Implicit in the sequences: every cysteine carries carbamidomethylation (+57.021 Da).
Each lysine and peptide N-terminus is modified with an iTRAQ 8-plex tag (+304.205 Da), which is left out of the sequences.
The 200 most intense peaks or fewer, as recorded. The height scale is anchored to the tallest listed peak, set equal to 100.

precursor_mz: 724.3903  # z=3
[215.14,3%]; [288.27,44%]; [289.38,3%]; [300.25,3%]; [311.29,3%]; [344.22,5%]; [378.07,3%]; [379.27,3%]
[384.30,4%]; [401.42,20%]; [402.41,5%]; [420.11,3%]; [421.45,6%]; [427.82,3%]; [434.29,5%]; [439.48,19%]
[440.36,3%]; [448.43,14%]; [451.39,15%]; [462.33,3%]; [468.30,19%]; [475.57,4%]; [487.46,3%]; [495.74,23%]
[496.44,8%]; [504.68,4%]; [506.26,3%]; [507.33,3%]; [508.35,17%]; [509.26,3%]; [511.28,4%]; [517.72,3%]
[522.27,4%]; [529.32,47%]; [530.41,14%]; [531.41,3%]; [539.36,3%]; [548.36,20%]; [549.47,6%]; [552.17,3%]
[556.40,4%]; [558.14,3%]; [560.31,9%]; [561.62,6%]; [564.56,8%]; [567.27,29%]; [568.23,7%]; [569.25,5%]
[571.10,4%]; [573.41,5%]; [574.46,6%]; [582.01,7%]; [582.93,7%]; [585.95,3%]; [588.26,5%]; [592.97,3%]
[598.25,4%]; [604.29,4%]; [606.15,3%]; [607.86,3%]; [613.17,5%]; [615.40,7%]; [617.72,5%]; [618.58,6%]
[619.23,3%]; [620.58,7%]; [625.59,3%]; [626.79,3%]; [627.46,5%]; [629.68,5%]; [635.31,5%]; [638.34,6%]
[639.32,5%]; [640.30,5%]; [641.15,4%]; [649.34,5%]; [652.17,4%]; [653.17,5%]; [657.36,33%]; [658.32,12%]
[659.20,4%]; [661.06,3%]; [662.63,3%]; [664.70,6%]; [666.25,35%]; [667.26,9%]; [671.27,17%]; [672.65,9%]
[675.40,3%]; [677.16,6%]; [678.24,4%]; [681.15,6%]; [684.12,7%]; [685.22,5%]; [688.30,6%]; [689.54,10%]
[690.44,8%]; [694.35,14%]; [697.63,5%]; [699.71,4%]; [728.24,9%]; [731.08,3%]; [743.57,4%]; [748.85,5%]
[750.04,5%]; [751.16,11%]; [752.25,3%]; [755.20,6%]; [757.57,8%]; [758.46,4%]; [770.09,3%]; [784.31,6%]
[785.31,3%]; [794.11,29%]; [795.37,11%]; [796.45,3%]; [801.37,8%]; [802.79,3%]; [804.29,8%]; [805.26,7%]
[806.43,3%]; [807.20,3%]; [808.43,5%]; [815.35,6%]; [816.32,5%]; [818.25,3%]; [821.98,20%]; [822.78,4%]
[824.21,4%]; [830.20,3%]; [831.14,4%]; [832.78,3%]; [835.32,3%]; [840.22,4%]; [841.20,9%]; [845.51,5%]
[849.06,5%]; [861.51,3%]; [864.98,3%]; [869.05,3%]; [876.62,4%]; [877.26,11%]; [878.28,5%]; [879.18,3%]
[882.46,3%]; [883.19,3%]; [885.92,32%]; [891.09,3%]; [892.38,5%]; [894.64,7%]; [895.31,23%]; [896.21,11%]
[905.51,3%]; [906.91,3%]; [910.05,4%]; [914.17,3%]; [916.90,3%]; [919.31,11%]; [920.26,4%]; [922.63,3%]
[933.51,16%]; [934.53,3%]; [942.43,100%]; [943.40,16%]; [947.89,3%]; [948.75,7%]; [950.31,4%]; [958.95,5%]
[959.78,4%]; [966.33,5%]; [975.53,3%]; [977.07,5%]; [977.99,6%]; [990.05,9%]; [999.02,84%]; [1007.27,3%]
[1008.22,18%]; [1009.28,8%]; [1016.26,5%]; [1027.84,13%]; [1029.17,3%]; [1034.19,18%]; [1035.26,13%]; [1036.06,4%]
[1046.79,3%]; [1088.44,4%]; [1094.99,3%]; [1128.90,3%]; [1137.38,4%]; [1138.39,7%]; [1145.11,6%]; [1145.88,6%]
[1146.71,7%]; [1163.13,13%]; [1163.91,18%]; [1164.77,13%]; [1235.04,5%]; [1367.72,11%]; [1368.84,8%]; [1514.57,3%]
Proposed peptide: YVVQTLEDDFQQILR [confident, 99%]
Formula: C91[13C]7H155N24[15N]O30
Theoretical neutral mass: 2170.1577 Da
Error: -4.0 ppm
Explained intensity: 40%
Protein: SUMO-interacting motif-containing protein 1 (Simc1, F1LWT0)
Residues: 970-984
Residues whose order the peaks leave open: L6-D8
Peaks accounted for: [(288.27, "y2"), (401.42, "y3"), (402.41, "y3 isotope"), (448.43, "b5++"), (451.39, "y7-H2O++"), (468.30, "b1"), (529.32, "y4"), (530.41, "y4 isotope"), (560.31, "b7-H2O++"), (567.27, "b2"), (568.23, "b2 isotope"), (657.36, "y5"), (658.32, "y5 isotope"), (666.25, "b3"), (667.26, "b3 isotope"), (689.54, "y11++"), (821.98, "b11++"), (885.92, "b12++"), (895.31, "b5"), (896.21, "b5 isotope"), (919.31, "y7"), (920.26, "y7 isotope"), (933.51, "b13-H2O++"), (942.43, "b13++"), (990.05, "b14-H2O++"), (999.02, "b14++"), (1367.72, "b9"), (1368.84, "b9 isotope")]

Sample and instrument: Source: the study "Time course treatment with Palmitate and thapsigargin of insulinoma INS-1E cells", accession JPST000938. organism=Rattus rattus. Recorded for this sample: material: INS-1E insulinoma cells; strain: INS-1E. Cleavage enzyme: trypsin. The fragmentation method was CID, and the measurements were made on LTQ Orbitrap Velos. The fragment scans are low resolution (about ±0.5 m/z).